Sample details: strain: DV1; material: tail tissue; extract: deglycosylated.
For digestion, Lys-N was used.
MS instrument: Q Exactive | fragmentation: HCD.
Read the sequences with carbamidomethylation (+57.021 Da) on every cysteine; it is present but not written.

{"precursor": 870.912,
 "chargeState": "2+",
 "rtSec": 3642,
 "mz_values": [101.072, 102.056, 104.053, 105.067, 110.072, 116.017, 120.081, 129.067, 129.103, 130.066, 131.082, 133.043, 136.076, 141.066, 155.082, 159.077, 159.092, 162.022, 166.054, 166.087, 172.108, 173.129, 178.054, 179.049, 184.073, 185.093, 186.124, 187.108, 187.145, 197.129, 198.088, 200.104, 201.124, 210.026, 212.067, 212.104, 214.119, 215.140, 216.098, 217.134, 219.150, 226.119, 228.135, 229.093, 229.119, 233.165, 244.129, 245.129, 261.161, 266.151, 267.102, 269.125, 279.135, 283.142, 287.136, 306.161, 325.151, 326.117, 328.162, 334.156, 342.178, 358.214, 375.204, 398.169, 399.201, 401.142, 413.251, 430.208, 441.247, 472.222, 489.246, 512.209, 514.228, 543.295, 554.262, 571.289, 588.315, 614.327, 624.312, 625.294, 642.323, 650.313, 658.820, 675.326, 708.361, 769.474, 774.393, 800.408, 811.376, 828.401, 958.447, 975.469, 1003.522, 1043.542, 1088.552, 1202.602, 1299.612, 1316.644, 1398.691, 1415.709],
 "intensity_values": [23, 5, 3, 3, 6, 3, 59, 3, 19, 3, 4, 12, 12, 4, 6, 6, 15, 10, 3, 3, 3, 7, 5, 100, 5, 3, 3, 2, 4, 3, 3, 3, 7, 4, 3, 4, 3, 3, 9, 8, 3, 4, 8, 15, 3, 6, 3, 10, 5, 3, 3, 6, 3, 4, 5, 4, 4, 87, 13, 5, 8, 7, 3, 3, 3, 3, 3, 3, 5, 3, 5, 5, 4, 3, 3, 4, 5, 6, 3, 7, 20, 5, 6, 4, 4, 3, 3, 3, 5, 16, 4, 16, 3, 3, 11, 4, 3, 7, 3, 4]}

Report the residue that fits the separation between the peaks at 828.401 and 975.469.
The distance between the peaks is 147.068, which fits the residue mass of phenylalanine (F), 147.068.

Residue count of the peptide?
It contains 14 residues.

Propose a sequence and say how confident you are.
KDGNNIWFLNNVFC
Match probability: 0.99
Other contenders: nothing close

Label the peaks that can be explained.
179.05 (y1); 326.12 (y2); 244.13 (b2); 642.32 (b6); 828.40 (b7); 975.47 (b8); 1088.55 (b9); 1202.60 (b10); 1316.64 (b11); 658.82 (b11^2+); 1415.71 (b12); 708.36 (b12^2+); 226.12 (b2-H2O); 283.14 (b3-H2O); 398.17 (b4-NH3); 512.21 (b5-NH3); 624.31 (b6-H2O); 625.29 (b6-NH3); 811.38 (b7-NH3); 958.45 (b8-NH3); 1299.61 (b11-NH3); 650.31 (b11-NH3^2+); 1398.69 (b12-NH3); 614.33 (a6); 800.41 (a7); 186.12 (int(NV-CO)); 214.12 (int(NV)); 228.14 (int(NI)); 229.09 (int(NN)); 233.17 (int(FL-CO)); 261.16 (int(FL)); 306.16 (int(WF-CO)); 328.16 (int(NNV)); 334.16 (int(WF)); 342.18 (int(NNI)); 375.20 (int(FLN)); 399.20 (int(GNNI)); 401.14 (int(DGNN)); 441.25 (int(LNNV)); 489.25 (int(FLNN)); 120.08 (imm(F)); 133.04 (imm(C(cam))); 159.09 (imm(W))

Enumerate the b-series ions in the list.
b2, b6, b7, b8, b9, b10, b11 and b12.